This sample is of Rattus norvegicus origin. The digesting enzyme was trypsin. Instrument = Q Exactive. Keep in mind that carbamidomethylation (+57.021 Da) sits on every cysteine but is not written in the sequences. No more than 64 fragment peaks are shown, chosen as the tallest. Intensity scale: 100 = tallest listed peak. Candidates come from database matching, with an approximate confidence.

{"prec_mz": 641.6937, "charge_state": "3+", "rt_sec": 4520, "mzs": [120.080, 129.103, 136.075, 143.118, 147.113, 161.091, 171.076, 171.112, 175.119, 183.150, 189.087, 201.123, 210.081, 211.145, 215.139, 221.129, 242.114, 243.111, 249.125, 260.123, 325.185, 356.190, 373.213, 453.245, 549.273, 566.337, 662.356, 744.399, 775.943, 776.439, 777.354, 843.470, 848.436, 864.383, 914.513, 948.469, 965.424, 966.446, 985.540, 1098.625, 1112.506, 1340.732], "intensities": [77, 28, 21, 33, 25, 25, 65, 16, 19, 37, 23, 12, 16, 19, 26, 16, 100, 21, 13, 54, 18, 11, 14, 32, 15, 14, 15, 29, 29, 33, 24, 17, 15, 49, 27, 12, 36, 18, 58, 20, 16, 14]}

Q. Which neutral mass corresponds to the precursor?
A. Subtract 1.00728 from the m/z and multiply the result by 3: 1922.059 Da.

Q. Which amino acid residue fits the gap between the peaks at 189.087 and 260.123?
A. That is a gap of 71.036, so it matches alanine (A) (residue mass 71.037).

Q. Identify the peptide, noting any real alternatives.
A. TSALPINQIAAVSQRPEK
Estimated probability: 99%

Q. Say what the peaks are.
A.
b3-H2O 242.114
b2-H2O 171.076
y9 985.540
b3 260.123
int. LP-CO 183.150
b15++ isotope 776.439
int. AV-CO 143.118
int. PINQ 453.245
y6 744.399
b15++ 775.943
y1-H2O 129.103
y8 914.513
y1 147.113
a2 161.091
b2 189.087
int. NQ 243.111
y10 1098.625
int. LP 211.145
int. PIN 325.185
y7 843.470
int. AV 171.112
y12-NH3++ 662.356
b4 373.213
y12 1340.732
int. INQ 356.190